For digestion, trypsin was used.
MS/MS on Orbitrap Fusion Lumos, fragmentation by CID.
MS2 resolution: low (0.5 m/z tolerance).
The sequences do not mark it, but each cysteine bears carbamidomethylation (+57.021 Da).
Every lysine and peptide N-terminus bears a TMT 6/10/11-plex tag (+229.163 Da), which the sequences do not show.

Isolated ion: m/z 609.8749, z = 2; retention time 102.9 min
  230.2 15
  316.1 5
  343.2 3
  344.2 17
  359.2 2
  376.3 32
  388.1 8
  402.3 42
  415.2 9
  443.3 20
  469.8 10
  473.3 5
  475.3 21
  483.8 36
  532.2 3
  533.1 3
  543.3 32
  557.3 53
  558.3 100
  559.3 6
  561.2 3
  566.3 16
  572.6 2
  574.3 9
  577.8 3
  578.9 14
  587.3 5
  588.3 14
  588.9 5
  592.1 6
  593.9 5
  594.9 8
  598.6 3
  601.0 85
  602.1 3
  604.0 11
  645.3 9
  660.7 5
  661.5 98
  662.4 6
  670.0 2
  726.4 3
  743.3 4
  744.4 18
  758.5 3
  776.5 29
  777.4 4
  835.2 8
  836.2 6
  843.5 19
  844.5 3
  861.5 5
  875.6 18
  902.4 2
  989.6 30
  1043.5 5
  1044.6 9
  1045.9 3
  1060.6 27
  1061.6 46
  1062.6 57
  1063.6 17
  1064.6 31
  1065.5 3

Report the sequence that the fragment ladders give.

For precursor m/z 609.8749 and charge 2+: neutral mass 1217.735 Da.

y ions: C-terminus first, starting mass water plus a proton (19.018):
y1 376.3: +357.3 = K(+229.16)
y2 475.3: +99.0 = V
y3 574.3: +99.0 = V
y4 661.5: +87.2 = S
y5 776.5: +115.0 = D
y6 875.6: +99.1 = V
Remaining mass between the last y ion and MH+: 343.1 = N with the terminal +229.16

Reading the b ions from the N-terminus, with a proton (1.007) as the start:
b1 344.2: +343.2 = N with the terminal +229.16
b2 443.3: +99.1 = V
b3 558.3: +115.0 = D
b4 645.3: +87.0 = S
b5 744.4: +99.1 = V
b6 843.5: +99.1 = V
Subtracting water and the last b ion from MH+: 357.2 = K(+229.16)

The matched sequence, NVDSVVK, has a theoretical mass of 1217.739 Da.

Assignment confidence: 99%
Annotated peaks: 558.3 b3 | 661.5 y4 | 601.0 precursor-H2O++ | 376.3 y1 | 776.5 y5 | 475.3 y2 | 443.3 b2 | 843.5 b6 | 744.4 b5 | 875.6 y6 | 344.2 b1 | 574.3 y3 | 645.3 b4 | 415.2 a2 | 662.4 y4 M+1 | 559.3 b3 M+1 | 316.1 a1 | 777.4 y5 M+1 | 758.5 y5-H2O | 726.4 b5-H2O | 844.5 b6 M+1 | 359.2 y1-NH3